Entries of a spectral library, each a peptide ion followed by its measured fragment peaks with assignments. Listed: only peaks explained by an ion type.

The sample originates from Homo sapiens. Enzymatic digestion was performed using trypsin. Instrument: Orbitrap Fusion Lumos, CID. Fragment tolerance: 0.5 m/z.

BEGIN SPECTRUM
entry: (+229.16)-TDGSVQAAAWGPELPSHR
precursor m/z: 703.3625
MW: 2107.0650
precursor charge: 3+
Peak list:
(1273.71 m/z, 170) [b11]
(1216.67 m/z, 237) [b10]
(1149.64 m/z, 138) [y10]
(1079.56 m/z, 89) [y9 iso1]
(1078.58 m/z, 418) [y9]
(1031.58 m/z, 112) [b9 iso1]
(1030.61 m/z, 843) [b9]
(967.55 m/z, 73) [b17²⁺]
(959.56 m/z, 237) [b8]
(893.51 m/z, 137) [y8 iso1]
(892.52 m/z, 999) [y8]
(888.59 m/z, 115) [b7]
(836.53 m/z, 99) [y7 iso1]
(835.54 m/z, 835) [y7]
(817.51 m/z, 155) [b6]
(689.41 m/z, 141) [b5]
(671.44 m/z, 243) [b5-H2O]
(637.47 m/z, 396) [b11²⁺]
(609.13 m/z, 345) [b10²⁺]
(590.33 m/z, 113) [b4]
(575.39 m/z, 107) [y10²⁺]
(572.32 m/z, 86) [b4-H2O]
(539.88 m/z, 271) [y9²⁺]
(515.85 m/z, 392) [b9²⁺]
(497.26 m/z, 65) [y4 iso1]
(496.33 m/z, 577) [y4]
(480.32 m/z, 634) [b8²⁺]
(446.84 m/z, 224) [y8²⁺]
(444.86 m/z, 787) [b7²⁺]
(418.31 m/z, 214) [a2 or y7²⁺]
(409.29 m/z, 222) [b6²⁺ or y7-H2O²⁺]
(345.23 m/z, 116) [b5²⁺]
END SPECTRUM
Reliability: near certain

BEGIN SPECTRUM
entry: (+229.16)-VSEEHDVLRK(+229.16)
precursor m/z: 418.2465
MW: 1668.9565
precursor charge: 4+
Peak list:
(675.36 m/z, 59) [b4 iso1]
(674.40 m/z, 329) [b4]
(671.57 m/z, 79) [y9²⁺]
(563.56 m/z, 158) [y7²⁺]
(546.38 m/z, 123) [b3 iso1]
(545.41 m/z, 744) [b3]
(517.32 m/z, 57) [a3]
(513.24 m/z, 82) [b7²⁺]
(498.76 m/z, 915) [y6²⁺]
(463.86 m/z, 286) [b6²⁺]
(432.36 m/z, 230) [b9³⁺]
(430.46 m/z, 999) [y5²⁺]
(406.36 m/z, 235) [b5²⁺]
(388.26 m/z, 52) [a2]
(376.04 m/z, 540) [y7³⁺ or y1]
(372.91 m/z, 562) [y4²⁺]
(333.02 m/z, 739) [y6³⁺]
(329.25 m/z, 99) [b1]
END SPECTRUM
Reliability: near certain

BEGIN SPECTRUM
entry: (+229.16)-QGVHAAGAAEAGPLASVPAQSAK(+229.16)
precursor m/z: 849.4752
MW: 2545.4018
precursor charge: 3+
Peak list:
(1297.79 m/z, 46) [y11]
(1250.65 m/z, 101) [b12 iso1]
(1249.68 m/z, 112) [b12]
(1193.66 m/z, 61) [b11 iso1]
(1192.66 m/z, 90) [b11]
(1121.68 m/z, 47) [b10]
(1088.70 m/z, 41) [y9 iso1]
(1087.70 m/z, 56) [y9]
(1017.65 m/z, 147) [y8 iso1]
(1016.68 m/z, 202) [y8]
(930.61 m/z, 46) [y7 iso1]
(929.61 m/z, 91) [y7]
(831.57 m/z, 503) [y6 iso1]
(830.62 m/z, 999) [y6]
(809.46 m/z, 81) [b16²⁺]
(766.27 m/z, 749) [b15²⁺]
(730.78 m/z, 569) [b14²⁺ or y22³⁺]
(674.14 m/z, 95) [b13²⁺]
(649.72 m/z, 118) [y11²⁺]
(625.65 m/z, 348) [b12²⁺]
(597.14 m/z, 214) [b11²⁺]
(561.55 m/z, 122) [b10²⁺]
(534.41 m/z, 48) [y3]
(497.04 m/z, 51) [b9²⁺]
(461.25 m/z, 41) [b8²⁺]
(415.94 m/z, 58) [y6²⁺]
END SPECTRUM
Reliability: near certain

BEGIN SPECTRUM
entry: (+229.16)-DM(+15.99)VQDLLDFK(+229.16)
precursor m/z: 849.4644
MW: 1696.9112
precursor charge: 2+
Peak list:
(1175.65 m/z, 693) [b8]
(947.45 m/z, 82) [b6]
(864.63 m/z, 504) [y5]
(840.49 m/z, 131) [prec-H2O²⁺]
(834.39 m/z, 264) [b5]
(751.47 m/z, 138) [y4]
(638.42 m/z, 127) [y3]
(523.39 m/z, 999) [y2]
(376.30 m/z, 121) [y1]
END SPECTRUM
Reliability: near certain

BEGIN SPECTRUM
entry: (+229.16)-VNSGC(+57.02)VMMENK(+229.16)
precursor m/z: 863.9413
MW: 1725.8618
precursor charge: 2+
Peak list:
(1398.68 m/z, 999) [y10]
(1352.65 m/z, 225) [b10 iso1]
(1351.66 m/z, 292) [b10]
(1284.65 m/z, 404) [y9]
(1237.56 m/z, 681) [b9]
(1197.66 m/z, 316) [y8]
(1140.56 m/z, 243) [y7]
(1108.58 m/z, 373) [b8]
(980.53 m/z, 339) [y6]
(977.58 m/z, 523) [b7]
(881.55 m/z, 528) [y5]
(854.91 m/z, 201) [prec-H2O²⁺]
(846.38 m/z, 543) [b6]
(750.47 m/z, 498) [y4]
(747.46 m/z, 426) [b5]
(719.40 m/z, 112) [a5]
(619.43 m/z, 376) [y3]
(587.40 m/z, 115) [b4]
(530.36 m/z, 164) [b3]
(490.35 m/z, 461) [y2]
(473.33 m/z, 130) [y2-NH3]
(443.34 m/z, 237) [b2]
(376.29 m/z, 191) [y1]
(329.25 m/z, 240) [b1]
(301.25 m/z, 156) [a1]
END SPECTRUM
Reliability: near certain